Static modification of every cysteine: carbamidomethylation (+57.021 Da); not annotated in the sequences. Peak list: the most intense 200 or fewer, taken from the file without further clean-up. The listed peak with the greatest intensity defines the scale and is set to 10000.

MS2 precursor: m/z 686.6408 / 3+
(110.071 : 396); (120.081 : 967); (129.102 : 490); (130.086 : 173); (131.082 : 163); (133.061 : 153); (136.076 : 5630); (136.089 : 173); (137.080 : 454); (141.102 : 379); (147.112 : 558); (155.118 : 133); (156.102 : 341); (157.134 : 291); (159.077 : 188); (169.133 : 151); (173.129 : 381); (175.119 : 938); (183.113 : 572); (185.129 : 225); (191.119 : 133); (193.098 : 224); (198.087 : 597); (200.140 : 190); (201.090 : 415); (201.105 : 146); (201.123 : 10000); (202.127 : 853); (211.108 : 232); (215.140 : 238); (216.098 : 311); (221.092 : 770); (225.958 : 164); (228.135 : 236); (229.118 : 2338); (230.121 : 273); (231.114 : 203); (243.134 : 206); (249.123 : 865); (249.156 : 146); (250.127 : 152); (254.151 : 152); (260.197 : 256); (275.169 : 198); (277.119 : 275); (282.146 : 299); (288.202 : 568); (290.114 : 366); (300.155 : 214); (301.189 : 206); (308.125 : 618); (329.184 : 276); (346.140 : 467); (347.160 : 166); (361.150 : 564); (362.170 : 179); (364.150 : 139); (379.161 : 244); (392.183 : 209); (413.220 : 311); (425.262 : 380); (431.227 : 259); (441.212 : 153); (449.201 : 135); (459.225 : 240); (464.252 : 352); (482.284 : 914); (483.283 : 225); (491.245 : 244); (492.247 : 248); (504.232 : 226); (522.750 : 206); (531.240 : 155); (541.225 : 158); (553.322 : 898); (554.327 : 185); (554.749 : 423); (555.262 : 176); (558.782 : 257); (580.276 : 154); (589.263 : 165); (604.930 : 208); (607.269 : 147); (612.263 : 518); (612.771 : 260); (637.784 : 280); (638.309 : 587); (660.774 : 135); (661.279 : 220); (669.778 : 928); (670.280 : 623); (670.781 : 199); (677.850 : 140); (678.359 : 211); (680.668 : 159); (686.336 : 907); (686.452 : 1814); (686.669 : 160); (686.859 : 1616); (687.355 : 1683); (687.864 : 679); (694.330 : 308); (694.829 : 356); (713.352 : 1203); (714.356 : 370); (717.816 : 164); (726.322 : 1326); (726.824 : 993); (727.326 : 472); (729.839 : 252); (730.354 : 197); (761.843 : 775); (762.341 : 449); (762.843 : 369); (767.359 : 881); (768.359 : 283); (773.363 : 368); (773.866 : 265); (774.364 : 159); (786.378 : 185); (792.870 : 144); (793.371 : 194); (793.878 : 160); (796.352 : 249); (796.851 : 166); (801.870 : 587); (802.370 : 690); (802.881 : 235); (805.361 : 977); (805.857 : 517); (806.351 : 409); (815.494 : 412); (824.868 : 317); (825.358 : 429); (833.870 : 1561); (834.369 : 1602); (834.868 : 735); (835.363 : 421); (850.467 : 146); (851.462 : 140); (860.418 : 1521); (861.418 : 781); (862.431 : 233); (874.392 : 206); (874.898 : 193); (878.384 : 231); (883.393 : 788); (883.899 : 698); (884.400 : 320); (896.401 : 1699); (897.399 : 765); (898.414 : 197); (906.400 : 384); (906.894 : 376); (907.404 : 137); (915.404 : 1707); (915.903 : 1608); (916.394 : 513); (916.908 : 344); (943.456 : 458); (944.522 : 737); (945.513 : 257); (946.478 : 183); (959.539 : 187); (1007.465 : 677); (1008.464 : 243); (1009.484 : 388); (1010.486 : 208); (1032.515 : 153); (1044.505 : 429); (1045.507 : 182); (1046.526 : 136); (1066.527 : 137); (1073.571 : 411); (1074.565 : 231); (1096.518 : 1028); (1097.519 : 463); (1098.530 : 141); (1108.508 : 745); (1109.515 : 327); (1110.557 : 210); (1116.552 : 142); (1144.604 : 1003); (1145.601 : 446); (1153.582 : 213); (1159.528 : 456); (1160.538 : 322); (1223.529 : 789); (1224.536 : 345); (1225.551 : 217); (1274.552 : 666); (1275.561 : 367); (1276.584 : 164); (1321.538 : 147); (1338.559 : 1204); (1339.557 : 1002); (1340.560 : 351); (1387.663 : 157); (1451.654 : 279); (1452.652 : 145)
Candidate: DIYGSALDDTM[Oxidation]FCAGHLR (99%)
Intensity explained: 63% | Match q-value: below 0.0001 | Precursor neutral mass: 2056.901 Da | Order taken from the database: D1-I2
Fragment annotation:
* 201.123 = a2
* 136.076 = Imm-Y
* 229.118 = b2
* 915.404 = y16++
* 915.903 = y16++ isotope
* 834.369 = y15++ isotope
* 833.870 = y15++
* 860.418 = y7
* 726.322 = y12++
* 1338.559 = y11
* 713.352 = y6
* 1339.557 = y11 isotope
* 726.824 = y12++ isotope
* 805.361 = y14++
* 120.081 = Imm-F
* 175.119 = y1
* 669.778 = y11++
* 482.284 = y4
* 553.322 = y5
* 202.127 = a2 isotope
* 1223.529 = y10
* 861.418 = y7 isotope
* 761.843 = y13++
* 221.092 = int. YG
* 1108.508 = y9
* 834.868 = y15++ 2nd isotope
* 802.370 = y15-CH4SO++ isotope
* 1007.465 = y8
* 1274.552 = y11-CH4SO
* 670.280 = y11++ isotope
* 308.125 = int. YGS
* 198.087 = int. GSA-H2O
* 801.870 = y15-CH4SO++
* 288.202 = y2
* 612.263 = y10++
* 805.857 = y14++ isotope
* 727.326 = y12++ 2nd isotope
* 943.456 = y8-CH4SO
* 1159.528 = y10-CH4SO
* 137.080 = Imm-Y isotope
* 762.341 = y13++ isotope
* 825.358 = y15-NH3++
* 1044.505 = y9-CH4SO
* 554.749 = y9++
* 835.363 = y15++ 3rd isotope
* 110.071 = Imm-H
* 906.400 = y16-H2O++
* 425.262 = y3
* 714.356 = y6 isotope
* 762.843 = y13++ 2nd isotope
* 773.363 = y14-CH4SO++
* 1275.561 = y11-CH4SO isotope
* 290.114 = int. YGS-H2O
* 694.829 = y12-CH4SO++ isotope
* 1340.560 = y11 2nd isotope
* 1224.536 = y10 isotope
* 1109.515 = y9 isotope
* 1160.538 = y10-CH4SO isotope
* 824.868 = y15-H2O++
* 216.098 = int. GSA
* 694.330 = y12-CH4SO++
* 157.134 = int. AL-CO
* 637.784 = y11-CH4SO++
* 1451.654 = y12
* 329.184 = int. GSAL
* 230.121 = b2 isotope
* 773.866 = y14-CH4SO++ isotope
* 612.771 = y10++ isotope
* 729.839 = y13-CH4SO++
* 796.352 = y14-H2O++
* 379.161 = int. YGSA
* 1008.464 = y8 isotope
* 211.108 = b2-H2O
* 504.232 = y8++
* 185.129 = int. AL
* 483.283 = y4 isotope
* 193.098 = int. YG-CO
* 661.279 = y11-NH3++
* 300.155 = int. ALD
* 392.183 = b3
* 670.781 = y11++ 2nd isotope
* 159.077 = int. SA
* 554.327 = y5 isotope
* 1045.507 = y9-CH4SO isotope
* 796.851 = y14-H2O++ isotope
* 589.263 = b6-H2O
* 717.816 = y12-NH3++
* 131.082 = int. SA-CO
* 774.364 = y14-CH4SO++ 2nd isotope
* 607.269 = b6
* 1321.538 = y11-NH3
* 1452.652 = y12 isotope
* 449.201 = b4
* 660.774 = y11-H2O++
Probably mixed in: EFSIEEFSEGAK, 2+, precursor 686.82. Ions: y1 147.112, b2 277.119, b3 364.150, y5 491.245, y7 767.359, y8 896.401, y9 1009.484, y10 1096.518

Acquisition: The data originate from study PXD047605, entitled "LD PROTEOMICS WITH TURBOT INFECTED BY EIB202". The sample was prepared from Scophthalmus maximus. Turbot were injected intraperitoneally with PBS, live Edwardsiella piscicida EIB202, or inactivated EIB202 to test how immune stimulation changes the liver lipid droplet proteome. Liver lipid droplets were isolated 48 hours after injection and analysed by label-free quantitative proteomics. Conditions of this sample: material: liver lipid droplets; time: 48 hours post-injection; treatment: PBS injection (control). enzyme=trypsin. Mass spectrometer: Q Exactive HF. Fragmentation method: HCD.